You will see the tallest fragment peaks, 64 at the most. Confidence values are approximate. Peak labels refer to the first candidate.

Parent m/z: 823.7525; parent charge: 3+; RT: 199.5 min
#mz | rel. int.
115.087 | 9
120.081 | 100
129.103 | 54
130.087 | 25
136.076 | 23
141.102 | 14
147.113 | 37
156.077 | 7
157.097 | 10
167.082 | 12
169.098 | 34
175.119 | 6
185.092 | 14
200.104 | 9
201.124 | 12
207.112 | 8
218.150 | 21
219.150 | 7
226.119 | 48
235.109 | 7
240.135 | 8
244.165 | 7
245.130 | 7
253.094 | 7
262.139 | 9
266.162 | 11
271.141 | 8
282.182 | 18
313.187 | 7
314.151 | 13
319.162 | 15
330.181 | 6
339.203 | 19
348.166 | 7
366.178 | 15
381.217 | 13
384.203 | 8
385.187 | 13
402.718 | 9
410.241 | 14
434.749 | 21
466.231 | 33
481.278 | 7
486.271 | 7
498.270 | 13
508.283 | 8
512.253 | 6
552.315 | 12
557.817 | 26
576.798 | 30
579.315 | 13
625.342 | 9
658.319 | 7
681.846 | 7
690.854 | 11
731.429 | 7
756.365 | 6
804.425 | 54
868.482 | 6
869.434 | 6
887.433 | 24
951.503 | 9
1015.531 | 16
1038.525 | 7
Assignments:
120.081	immonium F
129.103	y1-H2O+
130.087	y1-NH3+
147.113	y1+
201.124	b2+
240.135	int. AAP
262.139	y2+
271.141	int. QAA
282.182	int. PAI
313.187	int. AIQ
319.162	y3+
330.181	b3-H2O+
339.203	int. PQI
402.718	y7++
410.241	int. PAIQ
466.231	y4+
481.278	int. PAIQA
486.271	int. FPQI
498.270	b5-H2O+
552.315	int. PAIQAA
579.315	y5+
658.319	int. PQIFGD
804.425	y7+
951.503	y8+
1038.525	y9+
Suggested sequence: ISFPAIQAAPSFSNSFPQIFGDK (0.90)
Modifications: none
Formula: C116H169N27O33
Matched intensity: 49%
Cleavages seen: 9 of 22
Protein: Tryptophan--tRNA ligase, cytoplasmic (WARS1, A0ABI7XNA1)
Residues: 283-305
Order not shown by the fragments: I1-S2, F3-N14, P17-Q18

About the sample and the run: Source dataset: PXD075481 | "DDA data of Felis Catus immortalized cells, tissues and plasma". Species of origin: Felis catus. The sample: material: brain tissue; health: healthy. Protein cleavage by trypsin. Acquisition details: instrument Q Exactive HF, fragmentation HCD.